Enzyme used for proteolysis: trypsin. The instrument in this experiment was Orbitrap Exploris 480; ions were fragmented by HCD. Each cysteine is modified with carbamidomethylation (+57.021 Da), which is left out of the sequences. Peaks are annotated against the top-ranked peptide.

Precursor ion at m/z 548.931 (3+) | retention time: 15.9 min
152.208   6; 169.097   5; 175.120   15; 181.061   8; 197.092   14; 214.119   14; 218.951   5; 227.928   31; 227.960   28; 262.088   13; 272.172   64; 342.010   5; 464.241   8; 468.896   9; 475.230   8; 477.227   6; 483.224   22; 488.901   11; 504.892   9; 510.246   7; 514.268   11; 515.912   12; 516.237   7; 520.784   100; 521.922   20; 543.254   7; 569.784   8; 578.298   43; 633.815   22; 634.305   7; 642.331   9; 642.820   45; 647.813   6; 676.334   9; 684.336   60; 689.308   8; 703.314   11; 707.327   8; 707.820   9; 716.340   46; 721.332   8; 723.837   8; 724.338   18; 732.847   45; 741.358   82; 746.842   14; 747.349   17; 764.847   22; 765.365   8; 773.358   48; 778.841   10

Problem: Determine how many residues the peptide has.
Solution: 13 residues in total.

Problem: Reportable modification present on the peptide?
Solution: Yes, this peptide has oxidation on M3.

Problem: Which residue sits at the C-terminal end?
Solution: It is arginine (R).

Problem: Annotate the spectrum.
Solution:
175.120 → y1
642.331 → y5
464.241 → y7^2+
520.784 → y8^2+
578.298 → y9^2+
642.820 → y10^2+
716.340 → y11^2+
773.358 → y12^2+
214.119 → b2
569.784 → y9-NH3^2+
633.815 → y10-H2O^2+
634.305 → y10-NH3^2+
684.336 → y11-CH4SO^2+
707.327 → y11-H2O^2+
707.820 → y11-NH3^2+
741.358 → y12-CH4SO^2+
764.847 → y12-NH3^2+
197.092 → b2-NH3
543.254 → p-NH3^3+
262.088 → int(NM(+15.99))

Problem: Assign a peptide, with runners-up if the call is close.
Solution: VNM(+15.99)EDLREQTHTR
Confidence: 0.99

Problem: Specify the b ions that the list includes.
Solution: b2.

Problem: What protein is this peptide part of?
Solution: Septin-11 (Septin11, Q8C1B7, Mus musculus), residues 280 to 292; number of other genes with the same peptide: 2.

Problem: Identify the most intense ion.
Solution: m/z 520.784 is identified as y8^2+, representing the last 8 residues (LREQTHTR), charge 2+.